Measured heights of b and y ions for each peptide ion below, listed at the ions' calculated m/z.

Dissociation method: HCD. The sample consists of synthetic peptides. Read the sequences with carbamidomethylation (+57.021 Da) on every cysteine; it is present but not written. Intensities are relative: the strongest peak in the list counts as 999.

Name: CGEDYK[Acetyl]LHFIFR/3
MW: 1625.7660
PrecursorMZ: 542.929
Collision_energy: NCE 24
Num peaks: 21
175.1190 20 y1
218.0594 170 b2
322.1874 20 y2
347.1020 160 b3
360.2030 120 y5++
416.7451 170 y6++
435.2714 50 y3
462.1289 80 b4
501.7978 370 y7++
523.2240 70 b8++
582.3398 160 y4
583.3295 659 y8++
596.7582 20 b9++
625.1923 20 b5
640.8430 999 y9++
653.3002 20 b10++
705.3643 759 y10++
719.3987 130 y5
733.8750 889 y11++
795.2978 20 b6
832.4828 90 y6

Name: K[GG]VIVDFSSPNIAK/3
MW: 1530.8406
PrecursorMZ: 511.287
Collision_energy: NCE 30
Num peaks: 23
147.1128 100 y1
218.1499 120 y2
271.6685 260 y5++
277.6867 10 b4++
315.1845 110 y6++
331.2340 90 y3
335.2001 30 b5++
342.2136 250 b2
432.2347 10 y8++
445.2769 90 y4
452.2504 30 b7++
455.2976 500 b3
542.3297 999 y5
554.3660 200 b4
629.3617 629 y6
669.3930 789 b5
716.3937 649 y7
816.4614 260 b6
863.4622 100 y8
903.4935 30 b7
978.4891 90 y9
990.5255 10 b8
1077.5575 20 y10

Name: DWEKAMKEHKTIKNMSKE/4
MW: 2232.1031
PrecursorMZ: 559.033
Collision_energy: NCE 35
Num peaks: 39
148.0604 999 y1
276.1554 343 y2
302.1135 567 b2
304.6391 30 y5++
363.1874 328 y3
368.6866 89 y6++
405.8887 75 y10+++
425.2286 45 y7++
428.5449 15 b10+++
431.1561 104 b3
448.9029 15 y11+++
462.2274 30 b11+++
475.7524 45 y8++
491.6012 45 y12+++
494.2279 194 y4
509.7368 30 b8++
539.7999 89 y9++
542.6205 134 b13+++
558.9604 134 y14+++
578.2662 60 b9++
580.6348 60 b14+++
601.6587 134 y15+++
608.2708 194 y5
630.2882 104 b5
642.3137 104 b10++
644.6729 134 y16+++
672.8506 60 y11++
692.8375 60 b11++
696.0239 45 b17+++
736.3658 89 y6
736.8981 60 y12++
749.3796 75 b12++
761.3287 30 b6
802.4184 60 y13++
813.4271 30 b13++
837.9370 104 y14++
849.4499 30 y7
950.4976 60 y8
1078.5925 15 y9

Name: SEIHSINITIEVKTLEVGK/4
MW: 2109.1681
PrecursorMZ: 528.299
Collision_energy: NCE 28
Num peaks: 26
147.1128 206 y1
204.1343 147 y2
217.0819 176 b2
303.2027 118 y3
391.1956 88 b7++
432.2453 59 y4
437.2738 118 y8++
467.2249 59 b4
498.2614 118 b9++
501.7951 264 y9++
545.3293 29 y5
554.2569 88 b5
558.3372 588 y10++
594.3438 206 y16+++
608.8610 999 y11++
632.0385 353 y17+++
646.3770 206 y6
665.4030 206 y12++
668.8590 59 b12++
722.4245 235 y13++
774.4720 118 y7
781.3839 588 b7
822.4825 176 y15++
873.5404 147 y8
894.4680 147 b8
1002.5830 88 y9

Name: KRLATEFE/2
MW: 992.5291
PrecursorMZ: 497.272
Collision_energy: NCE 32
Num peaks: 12
148.0604 450 y1
285.2033 40 b2
285.6897 40 b5++
295.1288 410 y2
350.2110 140 b6++
398.2874 20 b3
423.7452 140 b7++
469.3245 90 b4
570.3722 80 b5
699.4148 999 b6
846.4832 210 b7
865.4414 20 y7

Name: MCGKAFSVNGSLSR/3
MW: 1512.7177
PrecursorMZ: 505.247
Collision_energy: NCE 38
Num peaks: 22
175.1190 440 y1
262.1510 230 y2
292.0784 170 b2
348.1538 10 b6++
349.0999 50 b3
375.2350 170 y3
410.2196 20 y8++
441.2040 20 b8++
462.2671 210 y4
477.1948 40 b4
519.2885 699 y5
548.2319 70 b5
583.3198 120 y11++
611.8306 20 y12++
633.3315 999 y6
691.8459 40 y13++
695.3004 40 b6
732.3999 160 y7
782.3324 90 b7
819.4319 220 y8
966.5003 220 y9
1037.5375 240 y10

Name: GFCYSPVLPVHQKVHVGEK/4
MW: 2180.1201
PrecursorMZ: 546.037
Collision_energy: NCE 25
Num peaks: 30
147.1128 80 y1
205.0972 170 b2
276.1554 30 y2
333.1768 20 y3
365.1278 250 b3
419.9069 160 y11+++
457.6016 30 y12+++
462.7667 40 y8++
505.2589 30 b13+++
522.9753 999 y14+++
531.2961 90 y9++
551.9860 300 y15+++
569.3042 20 y5
580.8304 30 y10++
606.3405 20 y16+++
615.2231 70 b5
629.3568 949 y11++
659.6840 340 y17+++
668.3726 20 y6
685.8988 390 y12++
693.3372 20 b12++
712.2759 30 b6
735.4330 150 y13++
757.3846 60 b13++
783.9594 599 y14++
811.3444 60 b7
827.4754 440 y15++
909.0071 30 y16++
924.4284 30 b8
924.5261 20 y8

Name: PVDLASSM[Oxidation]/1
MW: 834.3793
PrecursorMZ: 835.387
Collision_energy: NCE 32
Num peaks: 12
166.0532 160 y1
197.1284 140 b2
253.0853 140 y2
312.1554 999 b3
340.1173 110 y3
411.1544 50 y4
425.2395 380 b4
496.2766 240 b5
524.2385 30 y5
583.3086 90 b6
639.2654 20 y6
670.3406 40 b7

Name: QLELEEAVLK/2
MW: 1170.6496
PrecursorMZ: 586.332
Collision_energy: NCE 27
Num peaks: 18
147.1128 310 y1
242.1499 330 b2
260.1969 440 y2
344.6974 20 y6++
359.2653 140 y3
371.1925 160 b3
401.2395 140 y7++
430.3024 250 y4
465.7608 40 y8++
484.2766 20 b4
522.3028 10 y9++
559.3450 599 y5
613.3192 10 b5
688.3876 999 y6
801.4716 679 y7
813.3989 20 b7
930.5142 729 y8
1043.5983 80 y9

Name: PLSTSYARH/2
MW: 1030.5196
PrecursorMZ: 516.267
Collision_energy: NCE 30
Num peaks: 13
156.0768 70 y1
211.1441 360 b2
298.1761 120 b3
383.2150 60 y3
411.1987 150 y7++
438.7323 70 b8++
467.7407 100 y8++
546.2783 90 y4
633.3104 200 y5
734.3580 200 y6
821.3900 999 y7
876.4574 80 b8
934.4741 240 y8

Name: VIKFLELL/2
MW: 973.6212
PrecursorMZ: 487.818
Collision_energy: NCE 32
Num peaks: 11
132.1019 999 y1
213.1598 250 b2
245.1860 440 y2
341.2547 80 b3
365.7285 70 b6++
488.3231 220 b4
601.4072 140 b5
730.4498 649 b6
762.4760 729 y6
843.5339 160 b7
875.5601 110 y7